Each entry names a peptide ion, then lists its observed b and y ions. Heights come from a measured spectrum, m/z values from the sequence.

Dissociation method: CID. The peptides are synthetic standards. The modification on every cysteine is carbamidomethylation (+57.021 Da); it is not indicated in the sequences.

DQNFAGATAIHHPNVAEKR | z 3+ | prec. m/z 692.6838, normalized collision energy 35
244.093 6 b2
303.214 5 y2
358.136 5 b3
407.233 3 y7 2+
475.762 3 y8 2+
503.294 2 y4
505.204 13 b4
544.291 7 y9 2+
563.767 4 b11 2+
576.241 6 b5
600.833 9 y10 2+
602.362 3 y5
632.297 4 b12 2+
633.263 14 b6
636.352 14 y11 2+
680.823 56 b13 2+
686.876 7 y12 2+
704.300 2 b7
716.405 2 y6
722.394 10 y13 2+
737.845 1 b14 2+
750.905 61 y14 2+
786.424 100 y15 2+
787.379 5 b15 2+
805.348 1 b8
813.458 7 y7
859.958 23 y16 2+
876.385 2 b9
887.419 23 b17 2+
916.979 66 y17 2+
950.517 4 y8
951.466 9 b18 2+
981.009 2 y18 2+
1087.576 2 y9
1126.528 1 b11

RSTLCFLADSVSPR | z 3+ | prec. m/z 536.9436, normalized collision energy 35
272.172 17 y2
359.204 75 y3
383.189 8 b6 2+
422.730 4 y8 2+
439.731 50 b7 2+
458.272 25 y4
475.250 100 b8 2+
496.264 4 y9 2+
545.304 12 y5
576.279 29 y10 2+
618.303 12 b5
625.814 25 b11 2+
660.331 46 y6
669.330 38 b12 2+
731.368 33 y7
765.371 21 b6
878.455 8 b7

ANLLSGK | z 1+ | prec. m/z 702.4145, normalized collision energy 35
204.134 4 y2
291.166 100 y3
299.171 63 b3
404.250 53 y4
412.255 21 b4
499.287 30 b5
517.334 51 y5
556.309 15 b6
631.377 10 y6

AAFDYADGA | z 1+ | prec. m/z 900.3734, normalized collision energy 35
405.177 6 b4
496.204 10 y5
568.240 36 b5
611.231 42 y6
639.277 63 b6
754.304 100 b7
758.299 17 y7
811.326 47 b8
829.336 6 y8

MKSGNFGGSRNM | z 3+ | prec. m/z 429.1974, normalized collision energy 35
150.058 6 y1
254.121 6 y4 2+
260.143 15 b2
264.101 7 y2
282.632 24 y5 2+
311.142 41 y6 2+
333.157 26 b6 2+
361.668 24 b7 2+
384.677 34 y7 2+
390.179 10 b8 2+
420.202 42 y3
470.209 2 y9 2+
507.234 28 y4
511.745 8 b10 2+
513.725 49 y10 2+
518.239 14 b5
564.256 100 y5
568.767 80 b11 2+
577.772 60 y11 2+
621.277 64 y6
665.308 18 b6
722.329 7 b7
768.346 1 y7

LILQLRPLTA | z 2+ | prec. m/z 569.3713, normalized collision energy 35
191.103 4 y2
227.175 19 b2
304.187 1 y3
340.259 12 b3
369.255 15 b6 2+
399.745 4 y7 2+
401.239 60 y4
417.782 7 b7 2+
456.287 64 y8 2+
468.318 39 b4
474.324 8 b8 2+
512.829 68 y9 2+
524.847 100 b9 2+
557.341 44 y5
581.402 11 b5
670.425 36 y6
737.503 92 b6
798.483 35 y7
834.556 1 b7
911.567 47 y8
947.640 17 b8
1024.651 3 y9

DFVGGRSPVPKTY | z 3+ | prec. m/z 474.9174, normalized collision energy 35
182.081 2 y1
254.642 1 y4 2+
263.103 36 b2
316.661 3 b6 2+
352.703 2 y6 2+
360.177 1 b7 2+
362.171 21 b3
396.219 2 y7 2+
408.704 2 b8 2+
419.193 3 b4
458.238 17 b9 2+
502.780 11 y9 2+
508.277 13 y4
531.291 100 y10 2+
580.825 99 y11 2+
621.336 3 b12 2+
704.398 1 y6

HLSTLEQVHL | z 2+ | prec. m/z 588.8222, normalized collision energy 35
251.150 50 b2
269.161 18 y2
338.182 4 b3
368.229 3 y3
439.230 2 b4
496.288 4 y4
523.275 73 b9 2+
552.314 8 b5
625.330 6 y5
681.357 7 b6
738.414 5 y6
809.415 8 b7
839.462 12 y7
908.484 49 b8
926.494 100 y8
1039.578 14 y9

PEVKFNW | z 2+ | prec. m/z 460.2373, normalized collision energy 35
205.097 22 y1
227.103 46 b2
301.171 2 b5 2+
319.140 7 y2
326.171 16 b3
347.190 2 y5 2+
358.192 4 b6 2+
454.266 5 b4
466.208 2 y3
594.303 19 y4
601.334 8 b5
693.372 100 y5
715.377 31 b6
822.414 29 y6

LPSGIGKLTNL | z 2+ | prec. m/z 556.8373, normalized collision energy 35
211.144 5 b2
246.145 4 y2
298.176 6 b3
327.203 5 b7 2+
347.193 3 y3
355.198 8 b4
379.742 2 y7 2+
383.745 1 b8 2+
408.253 2 y8 2+
434.269 8 b9 2+
451.769 4 y9 2+
460.277 4 y4
468.282 24 b5
491.290 24 b10 2+
500.295 100 y10 2+
525.303 14 b6
588.372 3 y5
645.393 30 y6
653.398 5 b7
758.477 7 y7
766.482 6 b8
815.499 12 y8
867.530 11 b9
902.531 28 y9
981.573 5 b10
999.583 5 y10

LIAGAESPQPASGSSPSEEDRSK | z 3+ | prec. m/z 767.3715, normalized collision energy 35
227.175 2 b2
298.213 2 b3
426.271 3 b5
555.314 4 b6
642.346 4 b7
668.802 1 y13 2+
717.329 6 y14 2+
829.884 38 y16 2+
867.457 1 b9
873.400 34 y17 2+
937.922 31 y18 2+
973.440 11 y19 2+
1001.951 32 y20 2+
1037.470 100 y21 2+

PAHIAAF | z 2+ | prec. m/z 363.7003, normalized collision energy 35
166.086 81 y1
169.097 2 b2
210.124 1 b4 2+
237.123 44 y2
245.642 10 b5 2+
281.161 51 b6 2+
306.156 7 b3
308.160 8 y3
419.240 22 b4
421.245 6 y4
490.277 49 b5
561.314 100 b6

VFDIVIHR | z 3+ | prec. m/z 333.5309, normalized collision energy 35
175.119 2 y1
213.135 2 y3 2+
247.144 21 b2
262.669 4 y4 2+
312.178 6 y2
319.211 8 y5 2+
362.171 2 b3
376.724 100 y6 2+
425.262 10 y3
450.259 80 y7 2+
475.255 4 b4
524.330 6 y4
574.324 2 b5

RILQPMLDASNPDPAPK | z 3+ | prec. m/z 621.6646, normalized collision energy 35
206.631 2 y4 2+
244.166 27 y2
256.171 5 b4 2+
270.192 15 b2
304.698 11 b5 2+
312.671 15 y6 2+
315.203 4 y3
369.693 11 y7 2+
370.218 11 b6 2+
383.277 11 b3
412.255 65 y4
413.209 20 y8 2+
426.760 13 b7 2+
448.727 13 y9 2+
484.273 27 b8 2+
506.241 15 y10 2+
511.335 45 b4
519.792 78 b9 2+
527.282 13 y5
562.783 24 y11 2+
563.308 64 b10 2+
608.388 31 b5
624.335 4 y6
628.303 4 y12 2+
668.856 13 b12 2+
676.829 18 y13 2+
726.369 45 b13 2+
738.378 35 y7
739.428 60 b6
740.859 49 y14 2+
774.896 25 b14 2+
797.401 13 y15 2+
810.414 100 b15 2+
825.410 64 y8
852.512 22 b7
853.943 13 y16 2+
858.941 13 b16 2+
896.447 7 y9
967.539 13 b8
1011.474 7 y10
1038.576 5 b9
1124.558 4 y11
1125.609 4 b10